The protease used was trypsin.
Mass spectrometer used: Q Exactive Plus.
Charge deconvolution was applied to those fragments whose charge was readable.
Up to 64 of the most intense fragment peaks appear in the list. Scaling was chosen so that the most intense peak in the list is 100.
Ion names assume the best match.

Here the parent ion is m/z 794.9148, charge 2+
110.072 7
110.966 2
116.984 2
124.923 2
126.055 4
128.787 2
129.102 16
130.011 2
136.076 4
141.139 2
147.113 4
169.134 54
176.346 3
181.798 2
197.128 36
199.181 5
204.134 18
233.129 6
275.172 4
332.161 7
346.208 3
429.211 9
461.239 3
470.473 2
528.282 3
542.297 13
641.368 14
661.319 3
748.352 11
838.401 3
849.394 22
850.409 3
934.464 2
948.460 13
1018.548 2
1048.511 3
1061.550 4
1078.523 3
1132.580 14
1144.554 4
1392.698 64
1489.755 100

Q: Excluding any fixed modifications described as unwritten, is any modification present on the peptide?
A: None.

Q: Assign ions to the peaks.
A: 129.10 y1-H2O; 136.08 imm. Y; 147.11 y1; 169.13 a2; 197.13 b2; 204.13 y2; 275.17 y3; 332.16 int. PYA; 346.21 y4; 429.21 int. PPYA; 461.24 y5; 528.28 b5; 542.30 int. PPYAL; 641.37 b6; 661.32 y7; 748.35 y8; 849.39 y9; 948.46 y10; 1061.55 y11; 1132.58 y12; 1392.70 y14; 1489.76 y15

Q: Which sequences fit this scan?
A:
* VPPYALVTSEADAAGK (0.99)

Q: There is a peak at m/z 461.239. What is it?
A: m/z 461.239 corresponds to y5, i.e. the last 5 residues (DAAGK), charge 1+.